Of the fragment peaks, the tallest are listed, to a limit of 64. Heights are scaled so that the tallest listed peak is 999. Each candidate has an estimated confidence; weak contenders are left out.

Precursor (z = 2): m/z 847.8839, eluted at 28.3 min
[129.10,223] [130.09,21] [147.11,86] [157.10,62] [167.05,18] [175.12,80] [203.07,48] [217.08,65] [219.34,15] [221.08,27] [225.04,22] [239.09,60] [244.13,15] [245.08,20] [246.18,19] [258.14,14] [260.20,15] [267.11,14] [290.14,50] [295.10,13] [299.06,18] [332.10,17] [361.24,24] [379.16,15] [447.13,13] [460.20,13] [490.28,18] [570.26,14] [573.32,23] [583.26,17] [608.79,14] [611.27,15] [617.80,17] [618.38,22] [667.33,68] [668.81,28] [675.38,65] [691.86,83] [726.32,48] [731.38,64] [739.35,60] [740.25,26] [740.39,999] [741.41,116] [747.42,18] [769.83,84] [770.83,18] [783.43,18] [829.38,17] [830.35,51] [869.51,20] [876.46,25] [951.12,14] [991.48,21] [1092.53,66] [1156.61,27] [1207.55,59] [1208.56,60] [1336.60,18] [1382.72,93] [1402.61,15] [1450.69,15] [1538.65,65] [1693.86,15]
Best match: GVSDEDTDEEKETLK (0.99)
Modified residues: none
Mass error: +0.1 ppm
Backbone bonds with an ion: 13 of 14
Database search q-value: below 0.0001
Protein match: Rab GTPase-activating protein 1 (Rabgap1, A2AWA9)
Taxon: Mus musculus
Observed mass: 1693.753 Da
Order not shown by the fragments: G1-V2
Fragment ions: 129.10 -> a2, 130.09 -> y1-NH3, 147.11 -> y1, 157.10 -> b2, 244.13 -> b3, 260.20 -> y2, 332.10 -> internal SDE, 361.24 -> y3, 447.13 -> internal SDED, 490.28 -> y4, 618.38 -> y5, 668.81 -> y11++, 726.32 -> y12++, 747.42 -> y6, 769.83 -> y13++, 876.46 -> y7, 991.48 -> y8, 1092.53 -> y9, 1207.55 -> y10, 1208.56 -> y10 isotope, 1336.60 -> y11, 1538.65 -> y13

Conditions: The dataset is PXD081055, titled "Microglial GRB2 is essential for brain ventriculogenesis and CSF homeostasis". The biological source of the sample is Mus musculus. Experimental condition: material: whole brain; genotype: microglia-specific Grb2 knockout (Cx3cr1-Cre Grb2 fl/fl); health: hydrocephalus. Proteins were cut into peptides with trypsin. Peptides were fragmented with HCD and the spectra were recorded on Q Exactive Plus.